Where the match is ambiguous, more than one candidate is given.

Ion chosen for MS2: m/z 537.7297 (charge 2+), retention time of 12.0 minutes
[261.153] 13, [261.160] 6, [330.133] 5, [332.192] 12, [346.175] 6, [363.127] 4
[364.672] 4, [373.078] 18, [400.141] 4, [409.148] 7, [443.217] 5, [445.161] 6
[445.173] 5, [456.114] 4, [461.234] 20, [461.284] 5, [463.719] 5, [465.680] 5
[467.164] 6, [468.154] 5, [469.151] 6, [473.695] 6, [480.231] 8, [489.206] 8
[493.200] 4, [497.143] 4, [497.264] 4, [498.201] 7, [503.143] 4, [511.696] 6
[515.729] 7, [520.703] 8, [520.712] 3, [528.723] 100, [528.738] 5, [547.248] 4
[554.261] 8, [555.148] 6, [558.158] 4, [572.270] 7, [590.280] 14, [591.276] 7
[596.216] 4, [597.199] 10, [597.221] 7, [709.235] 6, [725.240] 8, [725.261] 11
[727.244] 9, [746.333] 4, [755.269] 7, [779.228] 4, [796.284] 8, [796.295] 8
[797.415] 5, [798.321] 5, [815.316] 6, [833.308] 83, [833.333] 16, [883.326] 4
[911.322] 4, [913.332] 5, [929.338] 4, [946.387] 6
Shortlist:
- QIY(+79.97)EEANK, confident, 99%
Molecular formula: C43H68N11O19P; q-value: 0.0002; From protein: Crooked neck-like protein 1 (CRNKL1, Q9BZJ0); Taxon: Homo sapiens; Observed mass: 1073.445 Da; Order not shown by the fragments: N7-K8
Peaks accounted for: 261.153 [y2 +NK]; 332.192 [y3 +A]; 461.234 [y4 +E]; 590.280 [y5 +E]; 833.308 [y6 +Y(+79.97)]; 946.387 [y7 +I]; 473.695 [y7^2]; 443.217 [y4-H2O]; 572.270 [y5-H2O]; 467.164 [b3-H2O]; 468.154 [b3-NH3]; 596.216 [b4-H2O]; 597.199 [b4-NH3]; 725.261 [b5-H2O]; 796.295 [b6-H2O]; 911.322 [b7-NH3]; 528.723 [p-H2O^2]; 373.078 [internal Y(+79.97)E]

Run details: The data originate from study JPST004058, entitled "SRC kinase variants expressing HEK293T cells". Sample: Homo sapiens. Protease for the digest: trypsin.